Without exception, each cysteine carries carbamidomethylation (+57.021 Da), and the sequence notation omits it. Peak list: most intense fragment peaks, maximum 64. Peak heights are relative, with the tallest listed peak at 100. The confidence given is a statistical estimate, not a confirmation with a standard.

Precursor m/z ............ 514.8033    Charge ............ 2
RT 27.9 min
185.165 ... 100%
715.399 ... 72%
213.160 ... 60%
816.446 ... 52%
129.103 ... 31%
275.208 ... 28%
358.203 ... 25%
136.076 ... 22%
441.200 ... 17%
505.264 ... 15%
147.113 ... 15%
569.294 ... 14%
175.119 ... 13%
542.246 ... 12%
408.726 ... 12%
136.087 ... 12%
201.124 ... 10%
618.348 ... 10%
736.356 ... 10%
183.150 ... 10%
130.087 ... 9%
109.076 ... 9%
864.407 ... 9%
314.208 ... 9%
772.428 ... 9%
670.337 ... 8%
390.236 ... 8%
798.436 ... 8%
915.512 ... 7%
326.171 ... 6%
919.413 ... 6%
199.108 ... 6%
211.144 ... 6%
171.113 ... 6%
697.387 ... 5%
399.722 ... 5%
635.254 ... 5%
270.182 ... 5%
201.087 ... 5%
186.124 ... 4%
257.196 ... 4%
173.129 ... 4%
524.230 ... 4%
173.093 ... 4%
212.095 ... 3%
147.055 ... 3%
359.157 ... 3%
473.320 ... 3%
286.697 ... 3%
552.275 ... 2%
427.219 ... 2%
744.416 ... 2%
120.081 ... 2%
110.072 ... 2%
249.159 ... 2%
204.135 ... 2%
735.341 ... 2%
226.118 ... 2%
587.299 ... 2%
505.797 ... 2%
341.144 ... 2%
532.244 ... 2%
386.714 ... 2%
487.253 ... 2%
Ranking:
* LVTPIDDKK, probability 99%
Chemical formula: C46H81N11O15
Theoretical neutral mass: 1027.5914 Da
Mass error: +0.7 ppm
Intensity explained: 76%
Bond coverage: 8 of 8
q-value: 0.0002
Protein: Oxidoreductase, Fe-S subunit (hydN2, Q180F9)
Location: 160-168
Interpreted peaks: y1 (147.11) | y2 (275.21) | y3 (390.24) | y4 (505.26) | y5 (618.35) | y6 (715.40) | y6++ (358.20) | y7 (816.45) | y7++ (408.73) | y8 (915.51) | b2 (213.16) | b3 (314.21) | y1-H2O (129.10) | y1-NH3 (130.09) | y2-H2O (257.20) | y4-H2O (487.25) | y6-H2O (697.39) | y7-H2O (798.44) | y7-H2O++ (399.72) | a2 (185.17) | parent-H2O++ (505.80) | internal-TP-CO (171.11) | internal-VT-CO (173.13) | internal-PI-CO (183.15) | internal-TP (199.11) | internal-VT (201.12) | internal-PI (211.14) | internal-PID (326.17) | internal-DDK (359.16) | internal-TPID (427.22) | internal-PIDD (441.20) | internal-PIDDK (569.29)

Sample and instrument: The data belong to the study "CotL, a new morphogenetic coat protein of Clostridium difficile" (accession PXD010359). Species: Clostridioides difficile 630. enzyme=trypsin. MS instrument: Q Exactive HF | fragmentation: HCD.